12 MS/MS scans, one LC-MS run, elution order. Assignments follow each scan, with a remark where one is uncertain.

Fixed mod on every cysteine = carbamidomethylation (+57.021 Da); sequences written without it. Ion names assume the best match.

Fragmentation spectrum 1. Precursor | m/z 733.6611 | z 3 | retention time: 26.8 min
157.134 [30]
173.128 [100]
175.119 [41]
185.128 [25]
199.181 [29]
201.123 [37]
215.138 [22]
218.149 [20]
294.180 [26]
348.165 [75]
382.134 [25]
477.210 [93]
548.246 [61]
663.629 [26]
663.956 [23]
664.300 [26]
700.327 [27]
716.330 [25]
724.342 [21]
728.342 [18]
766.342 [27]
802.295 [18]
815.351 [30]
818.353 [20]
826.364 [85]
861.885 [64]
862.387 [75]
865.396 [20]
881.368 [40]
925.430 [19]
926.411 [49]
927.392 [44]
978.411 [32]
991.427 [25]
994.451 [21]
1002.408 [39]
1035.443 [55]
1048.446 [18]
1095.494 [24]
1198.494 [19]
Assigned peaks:
201.123: y(2)-NH3
215.138: internal TL
218.149: y(2)
348.165: b(3)
477.210: b(4)
548.246: b(5)
663.629: y(17)+++
716.330: b(7)
724.342: b(13)++
826.364: y(14)++
861.885: y(15)++
862.387: y(15)++ iso1
926.411: y(16)++
927.392: b(16)++
991.427: b(17)++
Peptide call: (pyro)-QVHEAPAMTLDRDMCDQAK
Conf.: 90%

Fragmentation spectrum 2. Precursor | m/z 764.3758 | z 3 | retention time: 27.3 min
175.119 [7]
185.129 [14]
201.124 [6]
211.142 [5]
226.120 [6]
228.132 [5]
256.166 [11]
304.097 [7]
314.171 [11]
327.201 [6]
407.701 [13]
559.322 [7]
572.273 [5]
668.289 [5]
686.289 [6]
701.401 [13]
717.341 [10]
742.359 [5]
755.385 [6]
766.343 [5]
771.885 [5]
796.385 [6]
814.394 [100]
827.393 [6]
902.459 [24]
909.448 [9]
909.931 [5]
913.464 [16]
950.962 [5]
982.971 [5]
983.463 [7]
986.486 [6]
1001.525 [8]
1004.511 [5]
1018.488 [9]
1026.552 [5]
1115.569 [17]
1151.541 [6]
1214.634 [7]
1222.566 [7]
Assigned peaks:
185.129: internal AL
256.166: b(3)
327.201: b(4)
407.701: y(7)++
668.289: internal PPEQSE
717.341: y(6)
771.885: y(14)++
796.385: y(7)-H2O
814.394: y(7)
909.448: y(16)++
913.464: y(8)
982.971: y(17)++
986.486: y(18)-CH4SO++
1018.488: y(18)++
1026.552: y(9)
Peptide call: AALAM(ox)FQGSEDKIVPPEQSEK
Conf.: 90%

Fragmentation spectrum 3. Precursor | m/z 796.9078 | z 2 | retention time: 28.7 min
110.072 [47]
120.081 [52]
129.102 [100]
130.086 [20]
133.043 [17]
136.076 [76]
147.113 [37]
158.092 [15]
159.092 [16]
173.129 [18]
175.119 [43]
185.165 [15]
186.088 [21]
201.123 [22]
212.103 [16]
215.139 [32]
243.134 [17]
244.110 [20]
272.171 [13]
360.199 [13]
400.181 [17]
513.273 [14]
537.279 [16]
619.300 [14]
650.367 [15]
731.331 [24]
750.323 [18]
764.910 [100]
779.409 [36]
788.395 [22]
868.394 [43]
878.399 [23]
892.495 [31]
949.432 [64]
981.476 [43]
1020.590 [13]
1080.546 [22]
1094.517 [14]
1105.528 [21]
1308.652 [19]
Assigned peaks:
110.072: imm(H)
158.092: a(2)
175.119: y(1)
186.088: b(2)
272.171: y(2)
400.181: b(4)
513.273: b(5)
731.331: y(6)
788.395: precursor-NH3++
868.394: y(7)
981.476: y(8)
1080.546: y(9)
1308.652: y(11)
Peptide call: NAVDLVLHSEENPR
Conf.: 99%

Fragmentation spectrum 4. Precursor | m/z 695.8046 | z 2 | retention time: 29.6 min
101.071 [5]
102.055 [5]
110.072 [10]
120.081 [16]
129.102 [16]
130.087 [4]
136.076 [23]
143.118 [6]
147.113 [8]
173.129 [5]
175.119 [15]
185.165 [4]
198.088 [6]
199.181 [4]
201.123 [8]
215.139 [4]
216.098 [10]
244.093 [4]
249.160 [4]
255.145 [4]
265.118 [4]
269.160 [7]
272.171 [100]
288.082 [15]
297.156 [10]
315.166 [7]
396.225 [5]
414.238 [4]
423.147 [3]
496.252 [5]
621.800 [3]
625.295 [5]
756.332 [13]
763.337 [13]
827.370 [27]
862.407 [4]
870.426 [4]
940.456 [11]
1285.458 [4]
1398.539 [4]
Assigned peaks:
102.055: imm(E)
136.076: imm(Y)
175.119: y(1)
288.082: b(3)
496.252: y(4)
625.295: y(5)
756.332: y(6)
827.370: y(7)
940.456: y(8)
Peptide call: DGDYLAMEYTGR
Conf.: 90%

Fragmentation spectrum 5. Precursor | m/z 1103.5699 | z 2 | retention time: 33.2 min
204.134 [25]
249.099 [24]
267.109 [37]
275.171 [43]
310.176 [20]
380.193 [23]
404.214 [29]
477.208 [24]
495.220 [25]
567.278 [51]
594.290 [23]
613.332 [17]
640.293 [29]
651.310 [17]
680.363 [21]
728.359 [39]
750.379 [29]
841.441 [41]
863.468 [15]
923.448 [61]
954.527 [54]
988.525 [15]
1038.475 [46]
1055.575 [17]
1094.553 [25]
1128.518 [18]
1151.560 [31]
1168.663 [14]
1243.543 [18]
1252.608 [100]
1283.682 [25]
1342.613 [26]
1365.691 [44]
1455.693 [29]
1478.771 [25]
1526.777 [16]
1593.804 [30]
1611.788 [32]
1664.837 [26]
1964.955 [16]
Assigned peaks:
204.134: y(2)
275.171: y(3)
404.214: y(4)
567.278: y(5)
613.332: b(6)
680.363: y(6)
728.359: b(7)
841.441: b(8)
923.448: y(9)
954.527: b(9)
1038.475: y(10)
1055.575: b(10)
1094.553: precursor-H2O++
1151.560: y(11)
1168.663: b(11)
1252.608: y(12)
1283.682: b(12)
1365.691: y(13)
1478.771: y(14)
1526.777: b(15)
1593.804: y(15)
1664.837: y(16)
1964.955: y(19)
Peptide call: IKDGQADLITLDGGEIYEAGK
Conf.: 99%

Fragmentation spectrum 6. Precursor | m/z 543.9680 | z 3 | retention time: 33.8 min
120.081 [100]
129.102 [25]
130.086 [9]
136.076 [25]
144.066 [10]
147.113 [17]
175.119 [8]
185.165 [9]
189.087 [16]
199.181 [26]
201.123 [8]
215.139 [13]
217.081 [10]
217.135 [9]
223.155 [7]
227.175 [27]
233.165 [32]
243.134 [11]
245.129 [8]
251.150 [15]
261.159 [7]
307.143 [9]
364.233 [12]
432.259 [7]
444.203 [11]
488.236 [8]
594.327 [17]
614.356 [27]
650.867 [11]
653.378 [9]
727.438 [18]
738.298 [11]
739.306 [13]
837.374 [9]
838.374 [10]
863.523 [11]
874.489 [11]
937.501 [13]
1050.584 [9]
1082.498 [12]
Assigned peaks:
120.081: imm(F)
129.102: y(1)-H2O
130.086: y(1)-NH3
147.113: y(1)
189.087: a(2)
217.081: b(2)
364.233: internal ILH
594.327: y(10)++
650.867: y(11)++
937.501: y(8)
1050.584: y(9)
Peptide call: DTILHIADKESLFK
Conf.: 90%

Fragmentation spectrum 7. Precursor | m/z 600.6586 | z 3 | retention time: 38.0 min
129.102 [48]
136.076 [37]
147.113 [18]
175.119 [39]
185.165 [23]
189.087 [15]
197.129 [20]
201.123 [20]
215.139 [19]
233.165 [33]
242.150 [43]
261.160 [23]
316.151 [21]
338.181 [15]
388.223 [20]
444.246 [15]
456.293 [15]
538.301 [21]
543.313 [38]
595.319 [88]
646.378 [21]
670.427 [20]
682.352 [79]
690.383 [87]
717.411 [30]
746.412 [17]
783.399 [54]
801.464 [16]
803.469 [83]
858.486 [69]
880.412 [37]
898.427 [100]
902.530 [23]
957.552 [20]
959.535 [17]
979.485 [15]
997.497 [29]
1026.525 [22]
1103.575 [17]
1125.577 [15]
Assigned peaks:
136.076: imm(Y)
175.119: y(1)
189.087: internal TS
201.123: internal SL
233.165: internal FL-CO
261.160: internal FL
316.151: internal SDI
338.181: y(2)
444.246: b(4)
538.301: y(4)
543.313: b(5)
595.319: y(5)
682.352: y(6)
690.383: b(6)
783.399: y(7)
803.469: b(7)
880.412: y(8)-H2O
898.427: y(8)
902.530: b(8)
979.485: y(9)-H2O
997.497: y(9)
Peptide call: KSDIVFLVDTSGSLYR
Conf.: 99%

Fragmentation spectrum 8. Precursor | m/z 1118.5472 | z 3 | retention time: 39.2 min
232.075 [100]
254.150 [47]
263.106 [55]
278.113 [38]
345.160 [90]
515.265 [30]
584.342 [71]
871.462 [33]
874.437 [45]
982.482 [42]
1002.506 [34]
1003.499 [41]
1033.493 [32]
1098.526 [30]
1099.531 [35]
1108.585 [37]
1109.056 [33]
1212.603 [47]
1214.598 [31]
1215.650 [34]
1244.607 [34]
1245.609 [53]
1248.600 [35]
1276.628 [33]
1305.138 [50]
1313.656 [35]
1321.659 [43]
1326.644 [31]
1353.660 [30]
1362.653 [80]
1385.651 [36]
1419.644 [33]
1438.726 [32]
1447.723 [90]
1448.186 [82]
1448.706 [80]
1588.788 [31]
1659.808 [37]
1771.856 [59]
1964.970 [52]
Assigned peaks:
232.075: b(2)
345.160: b(3)
515.265: b(5)
874.437: y(9)
1002.506: y(10)
1448.706: y(29)++
Peptide call: ACIIGIDGGAAWTTNGHACALQLQGSEGANIAR
Conf.: 60%

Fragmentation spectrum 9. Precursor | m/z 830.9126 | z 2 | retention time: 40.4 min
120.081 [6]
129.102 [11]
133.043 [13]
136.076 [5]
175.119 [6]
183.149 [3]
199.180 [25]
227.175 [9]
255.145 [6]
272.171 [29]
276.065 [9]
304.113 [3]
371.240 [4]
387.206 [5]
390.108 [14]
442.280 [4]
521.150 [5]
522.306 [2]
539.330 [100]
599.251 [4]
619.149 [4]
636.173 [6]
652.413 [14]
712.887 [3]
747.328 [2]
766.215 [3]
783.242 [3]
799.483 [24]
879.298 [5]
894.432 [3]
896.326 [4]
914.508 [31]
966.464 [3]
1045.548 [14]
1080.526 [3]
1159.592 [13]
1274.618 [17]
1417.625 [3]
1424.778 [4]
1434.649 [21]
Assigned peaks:
120.081: imm(F)
133.043: imm(C(cam))
175.119: y(1)
199.180: a(2)
227.175: b(2)
255.145: y(2)-NH3
272.171: y(2)
276.065: internal CD
371.240: y(3)
387.206: b(3)
390.108: internal CDN
442.280: y(4)
521.150: internal CDNM
522.306: y(5)-NH3
539.330: y(5)
599.251: b(5)-NH3
652.413: y(6)
799.483: y(7)
914.508: y(8)
1045.548: y(9)
1159.592: y(10)
1274.618: y(11)
1417.625: y(12)-NH3
1434.649: y(12)
Peptide call: LICDNMDFIPAVPR
Conf.: 99%

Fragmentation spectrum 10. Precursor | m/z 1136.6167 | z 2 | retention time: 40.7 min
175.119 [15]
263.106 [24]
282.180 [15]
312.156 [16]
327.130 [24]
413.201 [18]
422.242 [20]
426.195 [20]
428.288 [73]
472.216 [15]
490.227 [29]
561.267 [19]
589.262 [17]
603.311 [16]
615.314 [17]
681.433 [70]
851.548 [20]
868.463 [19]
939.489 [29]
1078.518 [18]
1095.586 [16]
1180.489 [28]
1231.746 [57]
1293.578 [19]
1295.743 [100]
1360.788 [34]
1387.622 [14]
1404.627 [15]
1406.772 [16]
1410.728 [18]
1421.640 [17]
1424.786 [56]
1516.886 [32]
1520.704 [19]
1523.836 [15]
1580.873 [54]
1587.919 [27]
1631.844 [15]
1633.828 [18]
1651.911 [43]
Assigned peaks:
282.180: internal PAI
413.201: internal VEPS
428.288: y(4)
603.311: b(6)-H2O
615.314: internal PSIM(ox)GI
681.433: y(7)
1231.746: y(13)-CH4SO
1295.743: y(13)
1360.788: y(14)-CH4SO
1406.772: y(14)-H2O
1424.786: y(14)
1516.886: y(16)-CH4SO
1580.873: y(16)
1587.919: y(17)-CH4SO
1651.911: y(17)
Peptide call: IASYSVAGVEPSIM(ox)GIGPVPAIK
Conf.: 90%

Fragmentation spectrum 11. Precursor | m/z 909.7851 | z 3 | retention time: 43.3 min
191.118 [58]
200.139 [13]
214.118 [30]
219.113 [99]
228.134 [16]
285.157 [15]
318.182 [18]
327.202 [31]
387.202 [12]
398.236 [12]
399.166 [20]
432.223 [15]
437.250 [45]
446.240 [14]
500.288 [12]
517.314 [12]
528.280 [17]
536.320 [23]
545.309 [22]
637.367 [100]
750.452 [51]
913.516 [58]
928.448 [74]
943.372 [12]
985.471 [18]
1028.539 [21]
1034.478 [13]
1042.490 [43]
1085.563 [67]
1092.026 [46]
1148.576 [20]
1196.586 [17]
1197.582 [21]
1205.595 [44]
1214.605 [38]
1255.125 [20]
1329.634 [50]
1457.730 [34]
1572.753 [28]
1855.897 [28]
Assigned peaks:
191.118: a(2)
200.139: internal NL-CO
214.118: internal VN
219.113: b(2)
228.134: internal NL
285.157: internal AVN
318.182: b(3)
327.202: internal VNL
399.166: internal PWD
432.223: b(4)
437.250: y(3)
517.314: a(5)
528.280: b(5)-NH3
536.320: y(4)
545.309: b(5)
637.367: y(5)
750.452: y(6)
913.516: y(7)
928.448: y(15)++
985.471: y(16)++
1028.539: y(8)
1042.490: y(17)++
1085.563: y(9)
1092.026: y(18)++
1148.576: y(19)++
1196.586: y(10)-H2O
1197.582: y(10)-NH3
1205.595: y(20)++
1214.605: y(10)
1255.125: y(21)++
1329.634: y(11)
1457.730: y(12)
1572.753: y(13)
1855.897: y(15)
Peptide call: FAVNLVNNPWDKDEGDYITVYVR
Conf.: 99%

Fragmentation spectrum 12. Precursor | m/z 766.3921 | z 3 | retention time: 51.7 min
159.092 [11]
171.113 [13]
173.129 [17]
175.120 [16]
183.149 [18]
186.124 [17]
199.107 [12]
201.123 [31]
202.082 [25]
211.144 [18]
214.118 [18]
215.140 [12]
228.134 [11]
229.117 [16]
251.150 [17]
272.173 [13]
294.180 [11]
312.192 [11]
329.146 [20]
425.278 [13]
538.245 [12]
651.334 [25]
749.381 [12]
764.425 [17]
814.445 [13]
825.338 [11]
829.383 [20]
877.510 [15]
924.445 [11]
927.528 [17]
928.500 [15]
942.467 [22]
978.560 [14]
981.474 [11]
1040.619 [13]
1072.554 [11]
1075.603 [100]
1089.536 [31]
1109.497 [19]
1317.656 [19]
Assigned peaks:
201.123: a(2)
229.117: b(2)
294.180: internal IPT-H2O
312.192: internal IPT
425.278: internal IPTL
538.245: y(4)
651.334: y(5)
764.425: y(6)
825.338: b(7)
877.510: y(7)
978.560: y(8)
1075.603: y(9)
1109.497: b(10)
Peptide call: DLTQM(ox)YGVQGIPTLILFDEK
Conf.: 90%

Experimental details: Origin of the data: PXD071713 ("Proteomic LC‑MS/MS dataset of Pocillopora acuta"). The biological source of the sample is Pocillopora acuta. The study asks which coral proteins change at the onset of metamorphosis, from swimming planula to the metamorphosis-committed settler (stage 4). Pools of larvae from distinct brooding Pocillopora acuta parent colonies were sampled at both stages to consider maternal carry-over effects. Sample conditions: material: whole larvae (pool of 10); time: stage 4 settler. Cleaved with trypsin. MS instrument: Q Exactive HF | fragmentation: HCD.